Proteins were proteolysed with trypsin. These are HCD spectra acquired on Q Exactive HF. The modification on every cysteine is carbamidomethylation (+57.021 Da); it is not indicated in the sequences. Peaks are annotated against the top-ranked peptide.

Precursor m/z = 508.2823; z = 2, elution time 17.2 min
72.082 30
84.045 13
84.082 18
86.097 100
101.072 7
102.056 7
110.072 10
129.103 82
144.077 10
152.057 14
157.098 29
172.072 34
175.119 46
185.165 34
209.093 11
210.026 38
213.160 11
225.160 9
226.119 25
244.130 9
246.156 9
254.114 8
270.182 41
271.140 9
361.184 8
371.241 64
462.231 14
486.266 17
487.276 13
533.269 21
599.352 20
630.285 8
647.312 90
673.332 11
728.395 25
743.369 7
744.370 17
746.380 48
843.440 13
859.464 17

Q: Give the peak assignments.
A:
72.082 → Imm-V
84.045 → Imm-E-H2O
86.097 → Imm-L/I
102.056 → Imm-E
129.103 → a2
157.098 → b2
175.119 → y1
185.165 → internal VL-CO
213.160 → internal VL
270.182 → b3
361.184 → y3
462.231 → y4
533.269 → y5
630.285 → y6-NH3
647.312 → y6
746.380 → y7
859.464 → y8

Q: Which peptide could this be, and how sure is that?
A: {"GVLVNATGER": "very high"}

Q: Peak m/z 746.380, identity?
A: m/z 746.380 represents y7, namely the last 7 residues (VNATGER), charge 1+.